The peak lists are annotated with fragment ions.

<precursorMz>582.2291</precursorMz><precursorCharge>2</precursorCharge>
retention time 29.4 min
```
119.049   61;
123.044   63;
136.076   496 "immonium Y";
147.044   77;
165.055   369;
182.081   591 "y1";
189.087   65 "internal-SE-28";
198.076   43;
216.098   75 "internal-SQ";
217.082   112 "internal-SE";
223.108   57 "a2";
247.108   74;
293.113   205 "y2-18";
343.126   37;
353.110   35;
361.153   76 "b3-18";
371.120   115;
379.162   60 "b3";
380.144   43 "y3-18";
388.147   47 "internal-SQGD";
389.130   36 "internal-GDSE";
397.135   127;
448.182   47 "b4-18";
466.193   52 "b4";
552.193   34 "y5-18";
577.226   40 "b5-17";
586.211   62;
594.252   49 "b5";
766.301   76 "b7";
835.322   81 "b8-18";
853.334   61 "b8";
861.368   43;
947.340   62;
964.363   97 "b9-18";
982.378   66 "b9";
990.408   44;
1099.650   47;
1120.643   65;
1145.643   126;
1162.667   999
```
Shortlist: {"YSQSQGDSEY": "99%"}
PTMs: none; Formula: C48H66N12O22; Error: +1.9 ppm; Matched intensity: 50%; Source protein: KH domain-containing, RNA-binding, signal transduction-associated protein 1 (KHDRBS1, Q07666); Protein positions: 387-396; Taxon: Homo sapiens; Neutral mass: 1162.444 Da; Stretches of unproven order: Y1-Q3, G6-D7

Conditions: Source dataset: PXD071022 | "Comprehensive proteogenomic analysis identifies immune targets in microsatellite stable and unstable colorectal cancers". In terms of species, the sample is from Homo sapiens. Sample conditions: material: primary tumor tissue (colon); clinical group: colorectal adenocarcinoma; extract: HLA class I peptides (W6/32 immunoprecipitation). The peptides under study were measured in the absence of a protease digestion step. Data acquired on Orbitrap Ascend.